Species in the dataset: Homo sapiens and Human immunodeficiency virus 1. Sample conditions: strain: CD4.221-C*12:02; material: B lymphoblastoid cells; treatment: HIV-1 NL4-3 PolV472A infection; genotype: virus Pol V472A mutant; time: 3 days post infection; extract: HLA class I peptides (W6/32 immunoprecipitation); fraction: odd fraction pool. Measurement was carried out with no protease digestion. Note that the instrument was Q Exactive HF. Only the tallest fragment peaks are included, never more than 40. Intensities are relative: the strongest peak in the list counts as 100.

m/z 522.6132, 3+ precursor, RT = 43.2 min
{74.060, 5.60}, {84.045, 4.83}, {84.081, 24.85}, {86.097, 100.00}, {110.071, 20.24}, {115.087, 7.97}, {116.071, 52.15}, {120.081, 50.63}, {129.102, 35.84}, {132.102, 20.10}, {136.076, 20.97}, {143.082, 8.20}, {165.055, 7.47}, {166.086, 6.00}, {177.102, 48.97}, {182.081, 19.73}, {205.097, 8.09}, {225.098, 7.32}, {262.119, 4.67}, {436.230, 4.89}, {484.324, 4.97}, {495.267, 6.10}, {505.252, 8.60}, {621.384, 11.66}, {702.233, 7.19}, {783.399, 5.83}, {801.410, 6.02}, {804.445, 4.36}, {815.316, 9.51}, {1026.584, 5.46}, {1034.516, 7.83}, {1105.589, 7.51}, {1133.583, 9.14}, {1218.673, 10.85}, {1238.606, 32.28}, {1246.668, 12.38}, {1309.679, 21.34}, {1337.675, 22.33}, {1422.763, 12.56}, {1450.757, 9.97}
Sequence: GFGYKGSTFHRVIP
ID confidence: 0.99
Modified residues: none
Chemical formula: C74H108N20O18
Calculated mass: 1564.8150 Da
Intensity explained: 67%
Bond coverage: 7 of 13
Protein's organism: Homo sapiens
Neutral mass: 1564.818 Da
Residues whose order the peaks leave open: G1-F2, Y4-F9
Explained peaks:
{74.060, 5.60} imm T, {84.045, 4.83} none, {84.081, 24.85} imm K-NH3, {86.097, 100.00} imm L/I, {110.071, 20.24} imm H, {115.087, 7.97} none, {116.071, 52.15} y1, {120.081, 50.63} imm F, {129.102, 35.84} none, {132.102, 20.10} none, {136.076, 20.97} imm Y, {143.082, 8.20} none, {165.055, 7.47} none, {166.086, 6.00} none, {177.102, 48.97} a2, {182.081, 19.73} none, {205.097, 8.09} b2, {225.098, 7.32} none, {262.119, 4.67} b3, {436.230, 4.89} none, {484.324, 4.97} y4, {495.267, 6.10} none, {505.252, 8.60} none, {621.384, 11.66} y5, {702.233, 7.19} none, {783.399, 5.83} none, {801.410, 6.02} none, {804.445, 4.36} none, {815.316, 9.51} none, {1026.584, 5.46} none, {1034.516, 7.83} none, {1105.589, 7.51} none, {1133.583, 9.14} none, {1218.673, 10.85} none, {1238.606, 32.28} b11, {1246.668, 12.38} none, {1309.679, 21.34} a12, {1337.675, 22.33} b12, {1422.763, 12.56} a13, {1450.757, 9.97} b13